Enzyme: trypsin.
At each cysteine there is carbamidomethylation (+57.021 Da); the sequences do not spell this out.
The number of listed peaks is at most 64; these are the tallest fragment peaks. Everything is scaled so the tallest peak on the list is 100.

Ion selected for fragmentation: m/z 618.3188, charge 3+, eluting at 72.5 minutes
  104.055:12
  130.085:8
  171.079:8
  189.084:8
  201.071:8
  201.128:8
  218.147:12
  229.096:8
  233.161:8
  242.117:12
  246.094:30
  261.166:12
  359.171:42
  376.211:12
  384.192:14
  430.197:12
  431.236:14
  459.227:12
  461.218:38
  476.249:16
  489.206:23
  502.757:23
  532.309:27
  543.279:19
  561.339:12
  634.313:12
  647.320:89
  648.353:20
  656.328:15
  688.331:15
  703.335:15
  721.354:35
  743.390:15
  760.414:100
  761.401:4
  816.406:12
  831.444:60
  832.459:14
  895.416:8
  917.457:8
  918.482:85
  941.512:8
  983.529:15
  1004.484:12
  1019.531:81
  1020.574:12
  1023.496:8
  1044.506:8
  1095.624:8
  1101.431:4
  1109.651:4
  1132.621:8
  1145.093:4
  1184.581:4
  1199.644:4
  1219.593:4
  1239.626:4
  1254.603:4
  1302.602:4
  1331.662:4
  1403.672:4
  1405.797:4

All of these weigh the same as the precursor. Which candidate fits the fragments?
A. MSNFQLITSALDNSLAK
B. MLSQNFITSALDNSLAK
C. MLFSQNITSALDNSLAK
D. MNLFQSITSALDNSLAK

Answer: D, MNLFQSITSALDNSLAK.

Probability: 0.99
Marked peaks: 218.147 = y2 +AK, 532.309 = y5 +NSL, 647.320 = y6 +D, 760.414 = y7 +L, 831.444 = y8 +A, 918.482 = y9 +S, 1019.531 = y10 +T, 1132.621 = y11 +I, 246.094 = b2 +MN, 359.171 = b3 +L, 634.313 = b5 +FQ, 721.354 = b6 +S, 130.085 = y1-NH3, 201.128 = y2-NH3, 743.390 = y7-NH3, 489.206 = b4-NH3, 703.335 = b6-H2O, 816.406 = b7-H2O, 917.457 = b8-H2O, 1004.484 = b9-H2O, 171.079 = internal TS-H2O, 189.084 = internal TS, 430.197 = internal LDNS, 476.249 = internal LFQS, 104.055 = M immonium, 832.459 = y8 isotope